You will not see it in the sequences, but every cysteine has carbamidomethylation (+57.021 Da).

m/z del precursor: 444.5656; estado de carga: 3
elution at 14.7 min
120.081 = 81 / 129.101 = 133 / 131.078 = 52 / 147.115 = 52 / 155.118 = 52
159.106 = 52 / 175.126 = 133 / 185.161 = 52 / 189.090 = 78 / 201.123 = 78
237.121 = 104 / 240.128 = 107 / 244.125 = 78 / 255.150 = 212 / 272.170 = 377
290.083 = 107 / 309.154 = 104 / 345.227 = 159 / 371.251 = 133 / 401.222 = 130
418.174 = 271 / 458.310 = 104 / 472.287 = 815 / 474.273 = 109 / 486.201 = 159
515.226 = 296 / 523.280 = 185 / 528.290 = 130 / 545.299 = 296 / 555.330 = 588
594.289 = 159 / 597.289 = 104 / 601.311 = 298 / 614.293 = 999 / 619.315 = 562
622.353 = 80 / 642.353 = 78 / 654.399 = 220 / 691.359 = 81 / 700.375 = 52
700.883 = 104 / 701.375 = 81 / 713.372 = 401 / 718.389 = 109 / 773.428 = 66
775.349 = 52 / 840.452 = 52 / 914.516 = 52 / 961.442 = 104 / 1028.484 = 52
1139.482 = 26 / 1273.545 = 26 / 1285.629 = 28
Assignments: 272.170: y2 +PR; 472.287: y4 +TV; 619.315: y5 +M[Oxidation]; 718.389: y6 +V; 914.516: y8 +PV; 418.174: b3 +KCE; 515.226: b4 +P; 614.293: b5 +V; 713.372: b6 +V; 961.442: b8 +M[Oxidation]T; 601.311: y5-H2O; 700.375: y6-H2O; 201.123: int TV; 486.201: int CEPV
Proposed sequence: KCEPVVM[Oxidation]TVPR (prob. 99%)
Mods: oxidation on M7
Chemical formula: C56H98N16O17S2
Intensity explained: 51%
Cleavages seen: 7 of 10
Residues the ladder does not order: K1-E3, P10-R11

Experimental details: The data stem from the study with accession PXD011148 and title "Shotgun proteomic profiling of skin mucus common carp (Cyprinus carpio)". Taxon: Cyprinus carpio. Sample conditions: material: skin mucus; treatment: Ichthyophthirius multifiliis exposure by cohabitation; time: 1 day post-exposure; group: exposed 1 day. The digest was prepared with trypsin. Note that the instrument was TripleTOF 5600.